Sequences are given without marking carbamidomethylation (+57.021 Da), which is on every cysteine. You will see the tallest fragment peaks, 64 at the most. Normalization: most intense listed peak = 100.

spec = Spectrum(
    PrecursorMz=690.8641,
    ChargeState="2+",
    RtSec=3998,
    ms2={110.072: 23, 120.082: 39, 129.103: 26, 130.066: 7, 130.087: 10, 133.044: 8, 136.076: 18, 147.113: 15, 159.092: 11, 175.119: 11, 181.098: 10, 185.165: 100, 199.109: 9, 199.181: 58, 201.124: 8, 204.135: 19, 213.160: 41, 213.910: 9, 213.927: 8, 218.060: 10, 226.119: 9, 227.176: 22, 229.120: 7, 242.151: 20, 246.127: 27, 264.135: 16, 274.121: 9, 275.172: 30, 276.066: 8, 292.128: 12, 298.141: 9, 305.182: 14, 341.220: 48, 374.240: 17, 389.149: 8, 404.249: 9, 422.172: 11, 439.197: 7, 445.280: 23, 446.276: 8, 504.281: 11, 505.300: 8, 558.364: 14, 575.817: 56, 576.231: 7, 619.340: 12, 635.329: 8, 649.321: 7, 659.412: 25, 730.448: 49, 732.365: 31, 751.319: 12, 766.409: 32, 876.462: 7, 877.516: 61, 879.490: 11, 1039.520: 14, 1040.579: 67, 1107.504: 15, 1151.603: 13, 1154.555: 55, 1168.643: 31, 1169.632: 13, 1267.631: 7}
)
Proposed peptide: IIDCLFNTVTGK
Estimated probability: 0.99
Elemental formula: C61H101N15O19S; Precursor mass error: +1.3 ppm; Cleavages seen: 11 of 11; Observed mass: 1379.714 Da
Annotation: 147.11 -> y1+, 204.14 -> y2+, 305.18 -> y3+, 404.25 -> y4+, 505.30 -> y5+, 619.34 -> y6+, 766.41 -> y7+, 879.49 -> y8+, 1039.52 -> y9+, 1154.56 -> y10+, 1267.63 -> y11+, 227.18 -> b2+, 129.10 -> y1-H2O+, 130.09 -> y1-NH3+, 199.18 -> a2+, 389.15 -> IDC internal, 120.08 -> immonium F, 133.04 -> immonium C(cam)
Probably mixed in: VIQYFATIAVAGK, charge 2, m/z 690.90; its peaks: 213.16 -> b2+, 275.17 -> y3+, 341.22 -> b3+, 374.24 -> y4+, 445.28 -> y5+, 504.28 -> b4+, 558.36 -> y6+, 659.41 -> y7+, 730.45 -> y8+, 877.52 -> y9+, 1040.58 -> y10+, 1168.64 -> y11+

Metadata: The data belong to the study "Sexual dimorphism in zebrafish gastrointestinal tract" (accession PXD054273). organism=Danio rerio. Conditions of this sample: material: gastrointestinal tract. Protease: trypsin. Run on Q Exactive HF, fragmented with HCD.